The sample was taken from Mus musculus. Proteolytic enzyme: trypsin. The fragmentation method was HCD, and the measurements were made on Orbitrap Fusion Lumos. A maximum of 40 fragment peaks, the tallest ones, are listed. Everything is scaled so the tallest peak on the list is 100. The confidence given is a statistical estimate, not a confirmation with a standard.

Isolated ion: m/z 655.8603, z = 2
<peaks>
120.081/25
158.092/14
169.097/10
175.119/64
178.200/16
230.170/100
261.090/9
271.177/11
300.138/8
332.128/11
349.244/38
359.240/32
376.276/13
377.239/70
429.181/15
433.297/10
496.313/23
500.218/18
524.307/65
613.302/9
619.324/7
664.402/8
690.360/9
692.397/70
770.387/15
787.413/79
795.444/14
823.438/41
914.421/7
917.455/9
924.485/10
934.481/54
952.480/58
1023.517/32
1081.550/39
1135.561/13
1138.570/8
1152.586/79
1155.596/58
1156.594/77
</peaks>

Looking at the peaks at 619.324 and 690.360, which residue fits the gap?
The step is 71.036; alanine (A) has residue mass 71.037 and matches it.

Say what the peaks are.
175.119 is y(1) +R, 359.240 is y(3) +AL, 619.324 is y(5) +ME, 690.360 is y(6) +A, 787.413 is y(7) +P, 934.481 is y(8) +F, 377.239 is b(1) +(+229.16)-F, 524.307 is b(2) +F, 692.397 is b(4) +PA, 823.438 is b(5) +M, 952.480 is b(6) +E, 1023.517 is b(7) +A, 158.092 is y(1)-NH3, 271.177 is y(2)-NH3, 770.387 is y(7)-NH3, 917.455 is y(8)-NH3, 349.244 is a(1), 496.313 is a(2), 664.402 is a(4), 795.444 is a(5), 924.485 is a(6), 169.097 is int PA, 261.090 is int ME, 300.138 is int PAM, 332.128 is int AME, 429.181 is int PAME, 500.218 is int PAMEA, 613.302 is int PAMEAL, 120.081 is imm. F, 230.170 is whole tag

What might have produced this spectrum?
(+229.16)-FFPAMEALR
Confidence: secure, 99%
Close rivals: none close

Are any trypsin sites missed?
Missed sites: 0.

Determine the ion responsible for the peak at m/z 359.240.
Ion: y(3). m/z: 359.240. Corresponds to the last 3 residues (ALR), charge 1+.